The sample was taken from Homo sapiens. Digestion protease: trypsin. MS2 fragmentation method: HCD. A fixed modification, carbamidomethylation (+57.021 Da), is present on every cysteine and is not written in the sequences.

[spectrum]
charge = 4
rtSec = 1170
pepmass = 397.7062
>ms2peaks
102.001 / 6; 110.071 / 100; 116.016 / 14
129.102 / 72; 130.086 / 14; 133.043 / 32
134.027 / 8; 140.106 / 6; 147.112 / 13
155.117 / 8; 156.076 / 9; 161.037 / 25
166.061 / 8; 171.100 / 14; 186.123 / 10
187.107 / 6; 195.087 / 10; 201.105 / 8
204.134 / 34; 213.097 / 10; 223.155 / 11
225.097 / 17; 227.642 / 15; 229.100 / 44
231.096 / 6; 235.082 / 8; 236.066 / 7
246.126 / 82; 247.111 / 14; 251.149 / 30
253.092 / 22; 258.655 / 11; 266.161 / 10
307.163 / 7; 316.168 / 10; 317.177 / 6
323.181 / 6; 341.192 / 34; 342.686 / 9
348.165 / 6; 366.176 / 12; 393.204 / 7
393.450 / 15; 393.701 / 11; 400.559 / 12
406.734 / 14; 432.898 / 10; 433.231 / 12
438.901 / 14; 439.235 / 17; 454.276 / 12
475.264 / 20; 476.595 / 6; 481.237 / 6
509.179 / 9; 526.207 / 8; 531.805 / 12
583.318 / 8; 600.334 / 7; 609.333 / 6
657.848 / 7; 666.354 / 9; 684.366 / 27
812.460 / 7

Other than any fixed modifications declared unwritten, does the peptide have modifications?
Yes, this peptide carries deamidation on N3.

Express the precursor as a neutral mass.
1586.796 Da, the result of (m/z minus 1.00728) times 4.

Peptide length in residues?
Number of residues: 13.

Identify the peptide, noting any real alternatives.
CIN[Deamidated]HLHKTELHGK
Reliability: firm, 99%
Other contenders: none

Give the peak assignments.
{"H immonium": 110.071, "y1-H2O": 129.102, "y1-NH3": 130.086, "a1": 133.043, "y1": 147.112, "y3++": 171.100, "y2-H2O": 186.123, "y2-NH3": 187.107, "internal-HG": 195.087, "y2": 204.134, "internal-HL-CO": 223.155, "internal-N[Deamidated]H-CO": 225.097, "y4++": 227.642, "internal-TE": 231.096, "a2": 246.126, "internal-HL": 251.149, "internal-N[Deamidated]H": 253.092, "internal-HK": 266.161, "y8+++": 317.177, "y3-H2O": 323.181, "y3": 341.192, "y6++": 342.686, "internal-IN[Deamidated]H": 366.176, "precursor-H2O++++": 393.204, "precursor-NH3++++": 393.450, "precursor-NH3++++ 13C": 393.701, "y10+++": 400.559, "y7++": 406.734, "y11+++": 438.901, "y11+++ 13C": 439.235, "y4": 454.276, "y8++": 475.264, "y12+++": 476.595, "b12+++": 481.237, "b4-NH3": 509.179, "b4": 526.207, "y9++": 531.805, "y5": 583.318, "y10++": 600.334, "y11++": 657.848, "y6-H2O": 666.354, "y6": 684.366, "y7": 812.460}

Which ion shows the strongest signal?
Ion: H immonium. m/z: 110.071. Corresponds to the immonium ion of histidine.

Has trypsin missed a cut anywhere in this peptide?
Uncut after K7; total 1.

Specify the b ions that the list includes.
b4 and b12.